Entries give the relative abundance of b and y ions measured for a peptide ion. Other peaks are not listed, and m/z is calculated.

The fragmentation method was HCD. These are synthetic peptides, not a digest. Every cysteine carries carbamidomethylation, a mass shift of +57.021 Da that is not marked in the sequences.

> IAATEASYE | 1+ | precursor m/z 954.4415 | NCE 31
peak_mz=148.060 intensity=11 annotation=y1
peak_mz=185.128 intensity=86 annotation=b2
peak_mz=256.166 intensity=86 annotation=b3
peak_mz=311.124 intensity=100 annotation=y2
peak_mz=357.213 intensity=64 annotation=b4
peak_mz=398.156 intensity=24 annotation=y3
peak_mz=469.193 intensity=28 annotation=y4
peak_mz=486.256 intensity=66 annotation=b5
peak_mz=557.293 intensity=37 annotation=b6
peak_mz=598.235 intensity=13 annotation=y5
peak_mz=644.325 intensity=23 annotation=b7

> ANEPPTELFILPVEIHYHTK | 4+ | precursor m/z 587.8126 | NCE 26
peak_mz=147.113 intensity=6 annotation=y1
peak_mz=186.087 intensity=12 annotation=b2
peak_mz=248.160 intensity=2 annotation=y2
peak_mz=315.130 intensity=9 annotation=b3
peak_mz=375.201 intensity=4 annotation=y9(3+)
peak_mz=412.183 intensity=1 annotation=b4
peak_mz=412.896 intensity=2 annotation=y10(3+)
peak_mz=464.238 intensity=2 annotation=y7(2+)
peak_mz=499.614 intensity=2 annotation=y12(3+)
peak_mz=513.772 intensity=3 annotation=y8(2+)
peak_mz=548.283 intensity=4 annotation=y4
peak_mz=562.298 intensity=100 annotation=y9(2+)
peak_mz=610.283 intensity=1 annotation=b6
peak_mz=618.840 intensity=52 annotation=y10(2+)
peak_mz=646.356 intensity=4 annotation=y16(3+)
peak_mz=675.382 intensity=31 annotation=y11(2+)
peak_mz=678.707 intensity=22 annotation=y17(3+)
peak_mz=685.342 intensity=10 annotation=y5
peak_mz=739.326 intensity=26 annotation=b7
peak_mz=748.917 intensity=23 annotation=y12(2+)
peak_mz=798.426 intensity=7 annotation=y6
peak_mz=805.459 intensity=5 annotation=y13(2+)
peak_mz=852.410 intensity=21 annotation=b8
peak_mz=927.468 intensity=7 annotation=y7
peak_mz=999.478 intensity=8 annotation=b9
peak_mz=1026.537 intensity=2 annotation=y8
peak_mz=1112.562 intensity=3 annotation=b10
peak_mz=1123.589 intensity=16 annotation=y9

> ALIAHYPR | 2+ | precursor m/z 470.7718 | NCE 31
peak_mz=175.119 intensity=7 annotation=y1
peak_mz=185.128 intensity=37 annotation=b2
peak_mz=272.172 intensity=19 annotation=y2
peak_mz=286.651 intensity=39 annotation=y4(2+)
peak_mz=298.213 intensity=15 annotation=b3
peak_mz=322.169 intensity=29 annotation=y5(2+)
peak_mz=369.250 intensity=3 annotation=b4
peak_mz=378.711 intensity=28 annotation=y6(2+)
peak_mz=435.235 intensity=37 annotation=y3
peak_mz=506.309 intensity=3 annotation=b5
peak_mz=572.294 intensity=52 annotation=y4
peak_mz=643.331 intensity=100 annotation=y5
peak_mz=756.415 intensity=63 annotation=y6
peak_mz=869.499 intensity=4 annotation=y7

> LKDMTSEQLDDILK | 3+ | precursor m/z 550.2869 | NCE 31
peak_mz=147.113 intensity=44 annotation=y1
peak_mz=187.144 intensity=2 annotation=y3(2+)
peak_mz=242.186 intensity=20 annotation=b2
peak_mz=260.197 intensity=38 annotation=y2
peak_mz=295.154 intensity=3 annotation=b5(2+)
peak_mz=357.213 intensity=12 annotation=b3
peak_mz=358.713 intensity=8 annotation=y6(2+)
peak_mz=373.281 intensity=17 annotation=y3
peak_mz=403.192 intensity=8 annotation=b7(2+)
peak_mz=422.742 intensity=4 annotation=y7(2+)
peak_mz=467.221 intensity=6 annotation=b8(2+)
peak_mz=488.254 intensity=5 annotation=b4
peak_mz=488.308 intensity=23 annotation=y4
peak_mz=589.301 intensity=14 annotation=b5
peak_mz=603.335 intensity=98 annotation=y5
peak_mz=676.333 intensity=15 annotation=b6
peak_mz=716.419 intensity=100 annotation=y6
peak_mz=768.385 intensity=9 annotation=y13(2+)
peak_mz=805.376 intensity=17 annotation=b7
peak_mz=844.477 intensity=38 annotation=y7
peak_mz=933.435 intensity=11 annotation=b8
peak_mz=973.520 intensity=6 annotation=y8
peak_mz=1060.552 intensity=4 annotation=y9

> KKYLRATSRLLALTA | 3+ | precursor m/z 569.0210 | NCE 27
peak_mz=129.102 intensity=40 annotation=b2(2+)
peak_mz=191.103 intensity=50 annotation=y2
peak_mz=257.197 intensity=5 annotation=b2
peak_mz=304.187 intensity=2 annotation=y3
peak_mz=345.227 intensity=1 annotation=b5(2+)
peak_mz=533.345 intensity=13 annotation=b4
peak_mz=586.859 intensity=1 annotation=y11(2+)
peak_mz=643.401 intensity=5 annotation=y12(2+)
peak_mz=665.919 intensity=5 annotation=b11(2+)
peak_mz=701.438 intensity=17 annotation=b12(2+)
peak_mz=724.933 intensity=64 annotation=y13(2+)
peak_mz=757.980 intensity=100 annotation=b13(2+)
peak_mz=788.980 intensity=89 annotation=y14(2+)
peak_mz=808.504 intensity=32 annotation=b14(2+)

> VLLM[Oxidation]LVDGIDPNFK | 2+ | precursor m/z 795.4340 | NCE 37
peak_mz=147.113 intensity=3 annotation=y1
peak_mz=213.160 intensity=33 annotation=b2
peak_mz=294.181 intensity=15 annotation=y2
peak_mz=326.244 intensity=15 annotation=b3
peak_mz=408.224 intensity=6 annotation=y3
peak_mz=473.279 intensity=12 annotation=b4
peak_mz=505.277 intensity=100 annotation=y4
peak_mz=586.363 intensity=2 annotation=b5
peak_mz=620.304 intensity=10 annotation=y5
peak_mz=733.388 intensity=2 annotation=y6
peak_mz=790.409 intensity=13 annotation=y7
peak_mz=905.436 intensity=16 annotation=y8
peak_mz=1004.505 intensity=11 annotation=y9
peak_mz=1117.589 intensity=8 annotation=y10
peak_mz=1264.624 intensity=1 annotation=y11

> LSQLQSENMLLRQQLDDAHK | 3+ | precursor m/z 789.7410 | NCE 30
peak_mz=147.113 intensity=4 annotation=y1
peak_mz=201.123 intensity=14 annotation=b2
peak_mz=284.172 intensity=13 annotation=y2
peak_mz=329.182 intensity=35 annotation=b3
peak_mz=355.209 intensity=22 annotation=y3
peak_mz=442.266 intensity=13 annotation=b4
peak_mz=470.236 intensity=17 annotation=y4
peak_mz=555.786 intensity=5 annotation=y9(2+)
peak_mz=585.263 intensity=4 annotation=y5
peak_mz=612.328 intensity=4 annotation=y10(2+)
peak_mz=668.870 intensity=4 annotation=y11(2+)
peak_mz=698.347 intensity=3 annotation=y6
peak_mz=734.390 intensity=5 annotation=y12(2+)
peak_mz=791.412 intensity=18 annotation=y13(2+)
peak_mz=826.405 intensity=10 annotation=y7
peak_mz=855.933 intensity=15 annotation=y14(2+)
peak_mz=899.449 intensity=100 annotation=y15(2+)
peak_mz=900.442 intensity=28 annotation=b8
peak_mz=954.464 intensity=19 annotation=y8
peak_mz=963.479 intensity=72 annotation=y16(2+)
peak_mz=1020.021 intensity=72 annotation=y17(2+)
peak_mz=1084.050 intensity=10 annotation=y18(2+)
peak_mz=1110.565 intensity=8 annotation=y9
peak_mz=1127.566 intensity=13 annotation=y19(2+)

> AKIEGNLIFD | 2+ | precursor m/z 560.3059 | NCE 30
peak_mz=134.045 intensity=9 annotation=y1
peak_mz=200.139 intensity=5 annotation=b2
peak_mz=281.113 intensity=100 annotation=y2
peak_mz=313.223 intensity=4 annotation=b3
peak_mz=363.711 intensity=4 annotation=b7(2+)
peak_mz=394.197 intensity=2 annotation=y3
peak_mz=442.266 intensity=4 annotation=b4
peak_mz=499.287 intensity=4 annotation=b5
peak_mz=613.330 intensity=11 annotation=b6
peak_mz=726.414 intensity=53 annotation=b7
peak_mz=839.499 intensity=44 annotation=b8
peak_mz=986.567 intensity=2 annotation=b9

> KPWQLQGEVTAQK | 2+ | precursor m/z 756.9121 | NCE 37
peak_mz=147.113 intensity=96 annotation=y1
peak_mz=226.155 intensity=94 annotation=b2
peak_mz=275.171 intensity=62 annotation=y2
peak_mz=346.208 intensity=87 annotation=y3
peak_mz=419.732 intensity=8 annotation=b7(2+)
peak_mz=447.256 intensity=100 annotation=y4
peak_mz=484.253 intensity=8 annotation=b8(2+)
peak_mz=540.293 intensity=19 annotation=b4
peak_mz=546.325 intensity=45 annotation=y5
peak_mz=584.311 intensity=17 annotation=b10(2+)
peak_mz=653.377 intensity=55 annotation=b5
peak_mz=675.367 intensity=9 annotation=y6
peak_mz=692.865 intensity=13 annotation=y12(2+)
peak_mz=732.389 intensity=74 annotation=y7
peak_mz=781.436 intensity=42 annotation=b6
peak_mz=838.457 intensity=32 annotation=b7
peak_mz=860.447 intensity=40 annotation=y8
peak_mz=967.500 intensity=100 annotation=b8
peak_mz=973.531 intensity=70 annotation=y9
peak_mz=1066.568 intensity=57 annotation=b9
peak_mz=1101.590 intensity=36 annotation=y10
peak_mz=1167.616 intensity=23 annotation=b10
peak_mz=1238.653 intensity=32 annotation=b11
peak_mz=1287.669 intensity=28 annotation=y11
peak_mz=1366.711 intensity=9 annotation=b12
peak_mz=1384.722 intensity=23 annotation=y12

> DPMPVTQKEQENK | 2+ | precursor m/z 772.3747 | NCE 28
peak_mz=147.113 intensity=2 annotation=y1
peak_mz=213.087 intensity=12 annotation=b2
peak_mz=261.156 intensity=7 annotation=y2
peak_mz=344.127 intensity=10 annotation=b3
peak_mz=390.198 intensity=2 annotation=y3
peak_mz=441.180 intensity=2 annotation=b4
peak_mz=502.754 intensity=2 annotation=y8(2+)
peak_mz=518.257 intensity=3 annotation=y4
peak_mz=540.249 intensity=4 annotation=b5
peak_mz=600.815 intensity=80 annotation=y10(2+)
peak_mz=641.296 intensity=1 annotation=b6
peak_mz=647.299 intensity=3 annotation=y5
peak_mz=666.335 intensity=24 annotation=y11(2+)
peak_mz=714.861 intensity=100 annotation=y12(2+)
peak_mz=769.355 intensity=2 annotation=b7
peak_mz=775.394 intensity=4 annotation=y6
peak_mz=903.453 intensity=3 annotation=y7
peak_mz=1004.501 intensity=13 annotation=y8
peak_mz=1026.492 intensity=2 annotation=b9
peak_mz=1103.569 intensity=4 annotation=y9
peak_mz=1200.622 intensity=46 annotation=y10
peak_mz=1283.594 intensity=4 annotation=b11
peak_mz=1331.662 intensity=4 annotation=y11
peak_mz=1397.637 intensity=1 annotation=b12

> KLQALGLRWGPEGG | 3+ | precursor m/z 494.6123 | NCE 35
peak_mz=133.061 intensity=100 annotation=y2
peak_mz=242.186 intensity=10 annotation=b2
peak_mz=359.156 intensity=7 annotation=y4
peak_mz=370.245 intensity=9 annotation=b3
peak_mz=440.790 intensity=17 annotation=b8(2+)
peak_mz=441.282 intensity=27 annotation=b4
peak_mz=533.830 intensity=3 annotation=b9(2+)
peak_mz=554.366 intensity=7 annotation=b5
peak_mz=562.340 intensity=95 annotation=b10(2+)
peak_mz=602.257 intensity=1 annotation=y6
peak_mz=610.867 intensity=6 annotation=b11(2+)
peak_mz=611.388 intensity=9 annotation=b6
peak_mz=675.388 intensity=40 annotation=b12(2+)
peak_mz=703.899 intensity=4 annotation=b13(2+)
peak_mz=724.472 intensity=2 annotation=b7
peak_mz=758.358 intensity=3 annotation=y7
peak_mz=880.573 intensity=2 annotation=b8
peak_mz=928.464 intensity=3 annotation=y9
peak_mz=1123.673 intensity=2 annotation=b10

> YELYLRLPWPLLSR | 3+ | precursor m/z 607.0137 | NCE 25
peak_mz=293.113 intensity=38 annotation=b2
peak_mz=293.190 intensity=14 annotation=y5(2+)
peak_mz=375.235 intensity=3 annotation=y3
peak_mz=406.197 intensity=7 annotation=b3
peak_mz=419.727 intensity=2 annotation=b6(2+)
peak_mz=434.756 intensity=2 annotation=y7(2+)
peak_mz=476.269 intensity=2 annotation=b7(2+)
peak_mz=488.319 intensity=3 annotation=y4
peak_mz=524.795 intensity=4 annotation=b8(2+)
peak_mz=569.261 intensity=1 annotation=b4
peak_mz=569.348 intensity=5 annotation=y9(2+)
peak_mz=585.372 intensity=29 annotation=y5
peak_mz=617.835 intensity=4 annotation=b9(2+)
peak_mz=625.890 intensity=17 annotation=y10(2+)
peak_mz=666.361 intensity=1 annotation=b10(2+)
peak_mz=707.422 intensity=39 annotation=y11(2+)
peak_mz=763.964 intensity=100 annotation=y12(2+)
peak_mz=771.451 intensity=2 annotation=y6
peak_mz=828.485 intensity=15 annotation=y13(2+)
peak_mz=838.446 intensity=1 annotation=b6
peak_mz=868.504 intensity=3 annotation=y7
peak_mz=951.530 intensity=4 annotation=b7
peak_mz=1234.662 intensity=5 annotation=b9

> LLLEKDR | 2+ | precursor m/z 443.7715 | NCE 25
peak_mz=175.119 intensity=8 annotation=y1
peak_mz=227.175 intensity=32 annotation=b2
peak_mz=290.146 intensity=2 annotation=y2
peak_mz=330.687 intensity=40 annotation=y5(2+)
peak_mz=340.259 intensity=4 annotation=b3
peak_mz=387.229 intensity=41 annotation=y6(2+)
peak_mz=418.241 intensity=13 annotation=y3
peak_mz=469.302 intensity=1 annotation=b4
peak_mz=547.283 intensity=31 annotation=y4
peak_mz=660.367 intensity=100 annotation=y5
peak_mz=712.424 intensity=3 annotation=b6
peak_mz=773.452 intensity=13 annotation=y6